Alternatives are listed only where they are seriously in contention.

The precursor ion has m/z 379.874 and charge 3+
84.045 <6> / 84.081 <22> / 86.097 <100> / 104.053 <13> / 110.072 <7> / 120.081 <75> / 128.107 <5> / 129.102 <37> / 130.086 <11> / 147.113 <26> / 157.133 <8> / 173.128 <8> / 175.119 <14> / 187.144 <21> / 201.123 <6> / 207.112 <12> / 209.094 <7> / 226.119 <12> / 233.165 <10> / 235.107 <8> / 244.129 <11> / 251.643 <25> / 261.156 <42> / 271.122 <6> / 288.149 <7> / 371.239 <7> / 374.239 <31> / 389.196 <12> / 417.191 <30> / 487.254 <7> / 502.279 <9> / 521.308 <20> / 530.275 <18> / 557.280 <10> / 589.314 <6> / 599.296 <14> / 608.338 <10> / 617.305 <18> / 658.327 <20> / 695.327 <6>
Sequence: MRELSFLNK
Probability correct: 99%
Elemental formula: C50H84N14O14S; Intensity explained: 79%; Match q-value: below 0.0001; Measured neutral mass: 1136.600 Da
Labelled peaks:
84.045 <6> "immonium E-H2O" / 84.081 <22> "immonium K-NH3" / 86.097 <100> "immonium L/I" / 104.053 <13> "immonium M" / 110.072 <7> "n/a" / 120.081 <75> "immonium F" / 128.107 <5> "n/a" / 129.102 <37> "y1-H2O" / 130.086 <11> "y1-NH3" / 147.113 <26> "y1" / 157.133 <8> "n/a" / 173.128 <8> "internal LS-CO" / 175.119 <14> "n/a" / 187.144 <21> "n/a" / 201.123 <6> "internal LS" / 207.112 <12> "internal SF-CO" / 209.094 <7> "n/a" / 226.119 <12> "n/a" / 233.165 <10> "n/a" / 235.107 <8> "internal SF" / 244.129 <11> "y2-NH3" / 251.643 <25> "n/a" / 261.156 <42> "y2" / 271.122 <6> "b2-NH3" / 288.149 <7> "b2" / 371.239 <7> "n/a" / 374.239 <31> "y3" / 389.196 <12> "a3" / 417.191 <30> "b3" / 487.254 <7> "b8-H2O(2+)" / 502.279 <9> "a4" / 521.308 <20> "y4" / 530.275 <18> "b4" / 557.280 <10> "n/a" / 589.314 <6> "a5" / 599.296 <14> "b5-H2O" / 608.338 <10> "y5" / 617.305 <18> "b5" / 658.327 <20> "n/a" / 695.327 <6> "n/a"

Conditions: Origin (species): Maribacter sp. MAR_2009_72. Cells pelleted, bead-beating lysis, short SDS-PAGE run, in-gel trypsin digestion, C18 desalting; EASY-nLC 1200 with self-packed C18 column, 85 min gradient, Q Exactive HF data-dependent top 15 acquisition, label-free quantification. Peptides were generated by digestion with trypsin. Instrument and fragmentation method: Q Exactive HF, HCD.